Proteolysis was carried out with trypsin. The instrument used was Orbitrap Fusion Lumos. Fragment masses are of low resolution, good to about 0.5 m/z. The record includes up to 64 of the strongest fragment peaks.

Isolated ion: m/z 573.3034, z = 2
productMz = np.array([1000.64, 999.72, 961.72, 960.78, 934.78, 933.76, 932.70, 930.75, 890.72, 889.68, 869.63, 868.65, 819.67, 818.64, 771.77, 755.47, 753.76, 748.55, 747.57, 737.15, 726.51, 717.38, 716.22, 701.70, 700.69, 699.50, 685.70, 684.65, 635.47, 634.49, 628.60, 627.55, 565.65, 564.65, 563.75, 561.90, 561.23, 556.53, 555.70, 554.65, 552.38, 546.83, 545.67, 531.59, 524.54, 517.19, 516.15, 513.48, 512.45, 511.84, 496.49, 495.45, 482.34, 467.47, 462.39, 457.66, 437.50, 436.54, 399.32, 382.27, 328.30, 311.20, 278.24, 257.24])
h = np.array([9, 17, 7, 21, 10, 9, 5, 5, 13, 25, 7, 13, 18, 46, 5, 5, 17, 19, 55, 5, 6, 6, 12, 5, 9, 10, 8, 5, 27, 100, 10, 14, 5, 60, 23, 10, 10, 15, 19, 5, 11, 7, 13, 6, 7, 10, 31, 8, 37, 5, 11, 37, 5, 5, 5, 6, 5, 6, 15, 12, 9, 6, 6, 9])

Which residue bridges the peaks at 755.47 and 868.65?
A gap of 113.18 fits leucine or isoleucine (L/I), residue mass 113.08.

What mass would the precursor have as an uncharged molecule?
Result 1144.592 Da; calc: (m/z − 1.00728) × 2.

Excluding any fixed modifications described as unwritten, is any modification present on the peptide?
None.

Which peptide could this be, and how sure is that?
ANAAALGDALMK
Confidence in the match: 0.99

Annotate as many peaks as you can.
278.24 -> y2, 462.39 -> y4, 634.49 -> y6, 747.57 -> y7, 818.64 -> y8, 889.68 -> y9, 960.78 -> y10, 257.24 -> b3, 328.30 -> b4, 399.32 -> b5, 512.45 -> b6, 684.65 -> b8, 755.47 -> b9, 868.65 -> b10, 999.72 -> b11, 311.20 -> b4-17, 382.27 -> b5-17, 495.45 -> b6-17, 552.38 -> b7-17, 564.65 -> p-18^2, 496.49 -> b6-17 13C, 513.48 -> b6 13C, 635.47 -> y6 13C, 748.55 -> y7 13C, 819.67 -> y8 13C, 869.63 -> b10 13C, 890.72 -> y9 13C, 961.72 -> y10 13C, 1000.64 -> b11 13C